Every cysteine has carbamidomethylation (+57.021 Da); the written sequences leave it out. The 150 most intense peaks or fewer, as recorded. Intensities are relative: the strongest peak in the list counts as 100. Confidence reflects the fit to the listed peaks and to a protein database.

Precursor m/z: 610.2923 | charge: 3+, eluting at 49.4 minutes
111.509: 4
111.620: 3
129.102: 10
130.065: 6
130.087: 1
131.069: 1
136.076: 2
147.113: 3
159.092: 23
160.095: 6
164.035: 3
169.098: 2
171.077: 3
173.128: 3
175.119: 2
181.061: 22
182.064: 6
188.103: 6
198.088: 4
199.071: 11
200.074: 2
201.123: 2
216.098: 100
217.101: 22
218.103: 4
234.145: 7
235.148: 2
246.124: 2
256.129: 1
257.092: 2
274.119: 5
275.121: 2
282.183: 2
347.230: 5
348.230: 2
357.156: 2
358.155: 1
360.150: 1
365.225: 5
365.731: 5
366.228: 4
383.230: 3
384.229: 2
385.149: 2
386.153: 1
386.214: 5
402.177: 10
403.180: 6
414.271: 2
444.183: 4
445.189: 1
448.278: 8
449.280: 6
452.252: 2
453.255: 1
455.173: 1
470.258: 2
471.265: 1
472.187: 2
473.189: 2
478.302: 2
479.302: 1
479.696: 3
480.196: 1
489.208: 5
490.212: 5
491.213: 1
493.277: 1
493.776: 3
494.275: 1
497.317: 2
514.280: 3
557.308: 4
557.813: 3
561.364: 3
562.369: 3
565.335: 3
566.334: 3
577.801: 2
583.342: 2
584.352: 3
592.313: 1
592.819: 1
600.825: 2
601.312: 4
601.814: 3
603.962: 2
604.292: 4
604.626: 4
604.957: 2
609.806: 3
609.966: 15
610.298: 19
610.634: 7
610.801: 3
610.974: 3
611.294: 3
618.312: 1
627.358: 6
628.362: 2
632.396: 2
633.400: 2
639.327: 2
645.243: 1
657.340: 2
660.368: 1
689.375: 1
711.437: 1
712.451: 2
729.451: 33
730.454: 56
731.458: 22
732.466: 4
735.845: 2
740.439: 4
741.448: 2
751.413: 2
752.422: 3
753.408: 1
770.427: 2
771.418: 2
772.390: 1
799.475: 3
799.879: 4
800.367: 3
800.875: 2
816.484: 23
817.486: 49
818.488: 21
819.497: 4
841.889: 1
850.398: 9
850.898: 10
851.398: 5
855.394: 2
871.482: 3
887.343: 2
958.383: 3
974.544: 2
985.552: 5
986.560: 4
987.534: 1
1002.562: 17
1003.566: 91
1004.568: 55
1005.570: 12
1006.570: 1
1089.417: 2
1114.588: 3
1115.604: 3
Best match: APGGACMQNAMLLQPNR
Confidence: fairly high, 90%
Modifications: only the fixed ones
Calculated monoisotopic mass: 1827.8542 Da
Explained intensity: 5%
Bond coverage: 9 of 16
Protein match: ADP-ribosylhydrolase ARH1 (Adprh, P54923)
Organism: Mus musculus
Neutral mass: 1827.855 Da
Residues the ladder does not order: A1-P2, G3-M7, Q8-N9, P15-N16
Peak assignments: 175.119 y1, 386.214 y3, 514.280 y4, 627.358 y5, 740.439 y6, 871.482 y7, 169.098 b2, 645.243 b7, 887.343 b9, 958.383 b10, 1089.417 b11, 604.292 precursor-H2O+++, 604.626 precursor-H2O+++ isotope, 604.957 precursor-H2O+++ 2nd isotope, 628.362 y5 isotope, 741.448 y6 isotope
Apparently also in the isolation window: SQWSPALTISK (2+), giving 147.113 y1, 216.098 b2, 234.145 y2, 347.230 y3, 402.177 b3, 448.278 y4, 489.208 b4, 632.396 y6, 729.451 y7, 816.484 y8, 1002.562 y9

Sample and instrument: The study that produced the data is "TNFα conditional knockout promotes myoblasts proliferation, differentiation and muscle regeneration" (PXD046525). Sample species: Mus musculus. The sample: material: primary myoblasts; genotype: floxed control (Tnf flox); time: 2 days differentiation; extract: cytoplasmic protein fraction. The protease here was trypsin. Measured on Orbitrap Exploris 480 (HCD).